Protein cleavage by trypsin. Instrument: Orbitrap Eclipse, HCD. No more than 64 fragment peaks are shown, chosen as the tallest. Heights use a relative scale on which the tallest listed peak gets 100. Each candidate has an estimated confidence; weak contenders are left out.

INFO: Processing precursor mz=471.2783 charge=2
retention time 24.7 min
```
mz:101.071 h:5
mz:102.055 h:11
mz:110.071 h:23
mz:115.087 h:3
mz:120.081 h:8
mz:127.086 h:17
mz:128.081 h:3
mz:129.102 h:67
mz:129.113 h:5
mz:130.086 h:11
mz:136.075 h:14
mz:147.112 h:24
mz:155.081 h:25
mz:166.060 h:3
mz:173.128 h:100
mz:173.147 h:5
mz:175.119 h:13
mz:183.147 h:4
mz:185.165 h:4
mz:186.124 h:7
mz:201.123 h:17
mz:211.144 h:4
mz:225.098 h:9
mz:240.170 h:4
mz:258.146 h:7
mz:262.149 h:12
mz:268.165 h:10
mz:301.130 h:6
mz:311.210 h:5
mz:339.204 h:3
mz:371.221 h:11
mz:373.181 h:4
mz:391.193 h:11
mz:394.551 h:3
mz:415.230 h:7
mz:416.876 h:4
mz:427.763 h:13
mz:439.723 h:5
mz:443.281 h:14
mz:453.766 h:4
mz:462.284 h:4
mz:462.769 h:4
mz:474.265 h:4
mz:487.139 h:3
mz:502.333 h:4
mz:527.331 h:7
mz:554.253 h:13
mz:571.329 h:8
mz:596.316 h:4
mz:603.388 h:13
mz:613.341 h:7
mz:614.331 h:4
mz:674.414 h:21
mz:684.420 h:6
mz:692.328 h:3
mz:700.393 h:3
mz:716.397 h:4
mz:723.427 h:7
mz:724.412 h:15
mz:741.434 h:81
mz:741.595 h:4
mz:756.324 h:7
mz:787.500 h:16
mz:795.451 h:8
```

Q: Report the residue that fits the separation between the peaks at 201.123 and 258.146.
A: Subtraction gives 57.023, which matches the residue mass of glycine (G) (57.021).

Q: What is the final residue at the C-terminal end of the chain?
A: K = lysine.

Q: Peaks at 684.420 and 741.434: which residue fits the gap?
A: The two peaks differ by 57.014; this matches glycine (G), residue mass 57.021.

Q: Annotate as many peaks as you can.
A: 129.102 [y1-H2O], 129.113 [immonium R], 130.086 [y1-NH3], 147.112 [y1], 173.128 [a2], 201.123 [b2], 258.146 [b3], 371.221 [y7++], 415.230 [y4], 427.763 [y8++], 462.769 [p-NH3++], 527.331 [b5], 571.329 [y5], 684.420 [y6], 724.412 [y7-NH3], 741.434 [y7], 795.451 [b8]

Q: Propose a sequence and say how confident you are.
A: SLGLRPGNK
Match probability: 0.99
Other contenders: none in contention
Looks chimeric with: GPLATGGIKK, 2+, precursor 471.29. Ions: 155.081 [b2], 268.165 [b3], 339.204 [b4], 502.333 [y5], 787.500 [y8]